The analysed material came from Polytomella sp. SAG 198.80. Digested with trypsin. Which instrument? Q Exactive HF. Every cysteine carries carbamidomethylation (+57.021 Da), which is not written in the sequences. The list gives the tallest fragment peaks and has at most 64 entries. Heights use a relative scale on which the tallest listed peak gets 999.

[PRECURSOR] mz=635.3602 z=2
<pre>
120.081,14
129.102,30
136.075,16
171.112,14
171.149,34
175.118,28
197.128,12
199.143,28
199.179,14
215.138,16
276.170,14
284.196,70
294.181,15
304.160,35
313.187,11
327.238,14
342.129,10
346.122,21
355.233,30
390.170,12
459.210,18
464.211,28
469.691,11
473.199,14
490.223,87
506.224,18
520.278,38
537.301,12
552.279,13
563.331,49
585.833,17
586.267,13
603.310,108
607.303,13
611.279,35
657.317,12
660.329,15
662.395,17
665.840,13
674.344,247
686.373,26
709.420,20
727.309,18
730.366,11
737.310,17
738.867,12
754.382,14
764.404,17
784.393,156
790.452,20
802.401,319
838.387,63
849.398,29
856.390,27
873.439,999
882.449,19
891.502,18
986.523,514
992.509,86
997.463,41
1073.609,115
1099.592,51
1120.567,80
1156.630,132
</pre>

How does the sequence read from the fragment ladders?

The precursor, m/z 635.3602 with charge state 2+, has neutral mass 1268.706 Da.

Start at 19.018 (water plus a proton) and follow the y series from the C-terminus:
y1 175.118: +156.100 = R
y2 304.160: +129.042 = E
y 490.223: +186.063 = perhaps W, or A + D, or E + G (order unknown)
y 603.310: +113.087 = L/I
y 674.344: +71.034 = A
y 802.401: +128.057 = Q
y 873.439: +71.038 = A
y 986.523: +113.084 = L/I
y 1156.630: +170.107 = perhaps A + V, or G + L/I (order unknown)
From the last y ion up to MH+: 113.08 = L/I

Reading the b ions from the N-terminus, with a proton (1.007) as the start:
b2 171.112: +170.105 = perhaps A + V, or G + L/I (order unknown)
b3 284.196: +113.084 = L/I

Given the precursor mass, the b ion at 171.112 and the y ion at 1156.630 break bonds that are 57.02 apart: G

So far the sequence reads LGLLAQAL<186.063>ER, with masses in place of the unread parts. L stands for leucine or isoleucine, which have the same mass.

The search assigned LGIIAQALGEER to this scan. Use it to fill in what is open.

186.063 Da is GE, whose residues add up to 186.064.
The peptide's calculated mass is 1268.709 Da.

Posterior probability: 0.99
Matched peaks: 175.118 y1, 304.160 y2, 490.223 y4, 603.310 y5, 674.344 y6, 802.401 y7, 873.439 y8, 986.523 y9, 1156.630 y11, 171.112 b2, 284.196 b3, 473.199 y4-NH3, 657.317 y6-NH3, 784.393 y7-H2O, 313.187 IAQ internal, 355.233 GIIA internal